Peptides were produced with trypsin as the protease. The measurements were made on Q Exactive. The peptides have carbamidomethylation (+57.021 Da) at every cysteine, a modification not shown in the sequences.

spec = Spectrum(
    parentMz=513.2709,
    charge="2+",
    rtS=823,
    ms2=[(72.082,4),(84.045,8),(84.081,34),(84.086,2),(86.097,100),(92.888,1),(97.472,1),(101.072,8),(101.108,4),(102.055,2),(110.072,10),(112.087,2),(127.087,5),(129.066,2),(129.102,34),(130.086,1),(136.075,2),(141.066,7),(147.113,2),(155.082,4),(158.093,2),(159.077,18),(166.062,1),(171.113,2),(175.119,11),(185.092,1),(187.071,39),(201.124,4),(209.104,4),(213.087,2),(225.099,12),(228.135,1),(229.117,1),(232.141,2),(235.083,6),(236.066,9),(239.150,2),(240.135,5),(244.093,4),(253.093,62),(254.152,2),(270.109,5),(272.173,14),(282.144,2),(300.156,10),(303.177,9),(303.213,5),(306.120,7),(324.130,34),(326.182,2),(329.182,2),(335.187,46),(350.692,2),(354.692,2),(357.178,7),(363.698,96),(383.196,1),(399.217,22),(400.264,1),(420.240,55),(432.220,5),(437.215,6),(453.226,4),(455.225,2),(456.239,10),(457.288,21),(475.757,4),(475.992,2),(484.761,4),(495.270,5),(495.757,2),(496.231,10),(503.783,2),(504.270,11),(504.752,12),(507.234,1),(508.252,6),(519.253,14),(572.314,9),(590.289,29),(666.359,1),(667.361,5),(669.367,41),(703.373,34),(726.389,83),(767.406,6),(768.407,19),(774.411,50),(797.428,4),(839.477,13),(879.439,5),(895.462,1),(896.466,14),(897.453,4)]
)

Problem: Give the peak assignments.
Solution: 84.045 = imm(E-H2O), 84.081 = imm(K-NH3), 86.097 = imm(L/I), 101.108 = imm(K), 102.055 = imm(E), 112.087 = imm(R-NH3), 127.087 = internal GP-CO, 155.082 = internal GP, 158.093 = y1-NH3, 159.077 = a2, 171.113 = internal IG, 175.119 = y1, 185.092 = internal PD-CO, 187.071 = b2, 213.087 = internal PD, 270.109 = internal GPD, 272.173 = y2, 282.144 = b3-H2O, 300.156 = b3, 326.182 = y6-H2O^2, 329.182 = a4, 335.187 = y6^2, 354.692 = y7-H2O^2, 357.178 = b4, 363.698 = y7^2, 383.196 = internal IGPD, 400.264 = y3, 420.240 = y8^2, 457.288 = y4, 475.757 = y9-H2O^2, 484.761 = y9^2, 504.270 = p-H2O^2, 572.314 = y5, 669.367 = y6, 726.389 = y7, 839.477 = y8

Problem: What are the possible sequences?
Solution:
- GEIGPDGKPR (confidence 99%)
Probable second peptide in the scan: DHALASEAGR [z=2] - 232.141 = y2, 253.093 = b2, 303.177 = y3, 324.130 = b3, 432.220 = y4, 437.215 = b4, 508.252 = b5, 519.253 = y5, 590.289 = y6, 703.373 = y7, 774.411 = y8